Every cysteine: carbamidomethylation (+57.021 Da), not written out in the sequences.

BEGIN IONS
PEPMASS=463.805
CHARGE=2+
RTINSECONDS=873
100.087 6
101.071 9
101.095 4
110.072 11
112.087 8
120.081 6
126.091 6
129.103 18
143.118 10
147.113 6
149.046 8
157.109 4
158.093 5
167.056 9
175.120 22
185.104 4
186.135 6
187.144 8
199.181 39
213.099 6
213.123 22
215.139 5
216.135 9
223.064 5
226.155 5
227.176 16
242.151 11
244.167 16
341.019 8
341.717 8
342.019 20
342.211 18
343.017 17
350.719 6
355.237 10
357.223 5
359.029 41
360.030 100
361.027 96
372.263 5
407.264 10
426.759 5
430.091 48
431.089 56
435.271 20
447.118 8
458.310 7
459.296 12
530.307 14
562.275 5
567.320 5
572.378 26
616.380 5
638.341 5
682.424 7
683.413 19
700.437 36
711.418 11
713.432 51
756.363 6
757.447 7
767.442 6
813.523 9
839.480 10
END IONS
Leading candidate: ILQLSKPK (prob. 99%)
Modifications: none | Intensity explained: 27% | Backbone bonds with an ion: 7 of 7 | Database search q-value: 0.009 | Taxon: Homo sapiens | Precursor neutral mass: 925.595 Da | Order taken from the database: none
Matched peaks: immonium Q 101.071, y1-H2O 129.103, y1 147.113, a2 199.181, y2-H2O 226.155, b2 227.176, y2 244.167, y6-H2O^2 341.717, y6-NH3^2 342.211, y6^2 350.719, b3 355.237, y3 372.263, y7^2 407.264, y4 459.296, y5 572.378, y6-H2O 682.424, y6-NH3 683.413, y6 700.437, y7 813.523

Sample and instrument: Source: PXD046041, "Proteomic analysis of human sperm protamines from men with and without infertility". Sample origin: Homo sapiens. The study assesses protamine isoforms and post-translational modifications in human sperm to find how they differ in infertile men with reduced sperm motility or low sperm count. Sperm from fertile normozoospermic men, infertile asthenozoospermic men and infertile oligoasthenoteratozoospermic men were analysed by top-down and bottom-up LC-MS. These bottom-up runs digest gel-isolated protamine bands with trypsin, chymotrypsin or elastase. Sample conditions: material: sperm; extract: acid-extracted protamines, gel bands of protamine 1 and 2. Protein cleavage by trypsin. Mass spectrometer used: Orbitrap Fusion Lumos.